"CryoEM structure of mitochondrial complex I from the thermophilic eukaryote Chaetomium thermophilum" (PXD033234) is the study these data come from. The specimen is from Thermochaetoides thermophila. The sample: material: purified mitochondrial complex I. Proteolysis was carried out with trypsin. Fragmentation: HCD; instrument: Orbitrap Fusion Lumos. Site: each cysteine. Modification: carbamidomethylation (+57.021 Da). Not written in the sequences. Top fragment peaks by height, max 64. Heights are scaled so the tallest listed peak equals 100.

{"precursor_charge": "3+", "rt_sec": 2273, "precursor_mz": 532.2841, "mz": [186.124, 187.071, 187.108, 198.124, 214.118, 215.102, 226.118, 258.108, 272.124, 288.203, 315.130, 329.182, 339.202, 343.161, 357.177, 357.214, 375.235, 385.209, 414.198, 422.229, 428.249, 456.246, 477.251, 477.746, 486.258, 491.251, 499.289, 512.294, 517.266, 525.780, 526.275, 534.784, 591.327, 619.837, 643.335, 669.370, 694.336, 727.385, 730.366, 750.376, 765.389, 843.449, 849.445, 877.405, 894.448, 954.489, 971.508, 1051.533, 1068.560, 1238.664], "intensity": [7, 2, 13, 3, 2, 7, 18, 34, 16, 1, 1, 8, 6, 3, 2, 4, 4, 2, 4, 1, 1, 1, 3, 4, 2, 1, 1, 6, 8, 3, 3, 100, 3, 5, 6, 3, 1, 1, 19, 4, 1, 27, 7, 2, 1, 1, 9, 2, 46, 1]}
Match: AADVGIPQLSMHSIR [confident]
Modifications: none | Chemical formula: C68H115N21O21S | Calculated monoisotopic mass: 1593.8297 Da | Explained intensity: 89% | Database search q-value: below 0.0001 | Organism: Chaetomium thermophilum | Measured neutral mass: 1593.830 Da | Residues the ladder does not order: A1-D3, I14-R15
Marked peaks:
288.203 → y2
375.235 → y3
512.294 → y4
643.335 → y5
730.366 → y6
843.449 → y7
422.229 → y7 2+
971.508 → y8
486.258 → y8 2+
1068.560 → y9
534.784 → y9 2+
591.327 → y10 2+
1238.664 → y11
619.837 → y11 2+
669.370 → y12 2+
258.108 → b3
357.177 → b4
414.198 → b5
954.489 → y8-NH3
477.251 → y8-H2O 2+
477.746 → y8-NH3 2+
1051.533 → y9-NH3
525.780 → y9-H2O 2+
329.182 → a4
526.275 → p-H2O 3+
187.071 → int. AD
187.108 → int. DV-CO
198.124 → int. PQ-CO
215.102 → int. DV
226.118 → int. PQ
272.124 → int. DVG
339.202 → int. IPQ
343.161 → int. ADVG
385.209 → int. DVGI
694.336 → int. PQLSMH